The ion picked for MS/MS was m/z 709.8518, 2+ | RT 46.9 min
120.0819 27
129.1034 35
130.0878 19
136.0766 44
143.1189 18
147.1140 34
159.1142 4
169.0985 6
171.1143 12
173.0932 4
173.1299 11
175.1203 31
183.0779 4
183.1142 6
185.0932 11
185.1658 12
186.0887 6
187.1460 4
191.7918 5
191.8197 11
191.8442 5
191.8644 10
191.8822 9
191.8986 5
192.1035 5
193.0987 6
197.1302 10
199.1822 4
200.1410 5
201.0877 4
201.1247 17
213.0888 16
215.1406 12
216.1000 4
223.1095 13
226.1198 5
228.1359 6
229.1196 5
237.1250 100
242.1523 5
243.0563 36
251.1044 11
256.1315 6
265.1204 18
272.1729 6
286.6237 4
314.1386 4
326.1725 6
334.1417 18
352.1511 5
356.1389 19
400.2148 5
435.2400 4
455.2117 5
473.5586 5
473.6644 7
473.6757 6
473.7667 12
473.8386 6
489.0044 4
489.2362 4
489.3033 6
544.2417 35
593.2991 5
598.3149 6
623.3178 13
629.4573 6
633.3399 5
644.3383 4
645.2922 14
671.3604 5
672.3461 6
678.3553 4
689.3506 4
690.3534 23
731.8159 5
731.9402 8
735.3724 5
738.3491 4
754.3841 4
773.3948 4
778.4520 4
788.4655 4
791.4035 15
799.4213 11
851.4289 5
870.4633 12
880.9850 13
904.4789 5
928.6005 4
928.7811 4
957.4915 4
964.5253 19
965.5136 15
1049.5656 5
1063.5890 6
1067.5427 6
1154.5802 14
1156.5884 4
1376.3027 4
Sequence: TYSYLTPDLW[Dioxidation]K
Estimated confidence: probable
Other candidates: none in contention
PTMs: dioxidation on W10; Molecular formula: C67H95N13O21; Theoretical neutral mass: 1417.6765 Da; Intensity explained: 37%; Backbone bonds with an ion: 7 of 10; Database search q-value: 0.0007
Peak annotations:
129.1034 y1-H2O+
130.0878 y1-NH3+
136.0766 imm Y
147.1140 y1+
237.1250 a2+
265.1204 b2+
314.1386 int TPD
326.1725 int PDL
334.1417 b3-H2O+
352.1511 b3+
544.2417 int PDLW[Dioxidation]
593.2991 y4+
672.3461 y5-H2O+
690.3534 y5+
773.3948 y6-H2O+
791.4035 y6+
904.4789 y7+
1067.5427 y8+
1154.5802 y9+

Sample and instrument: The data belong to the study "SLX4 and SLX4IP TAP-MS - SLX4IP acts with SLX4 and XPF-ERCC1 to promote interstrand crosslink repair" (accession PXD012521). The biological material was derived from Homo sapiens. Sample details: strain: HEK293T; material: cells; genotype: stable expression of C-terminal SFB-tagged SLX4IP; treatment: untreated; extract: tandem affinity purification (streptavidin and S-protein beads). The protease used was trypsin. The fragmentation method was HCD, and the measurements were made on Q Exactive.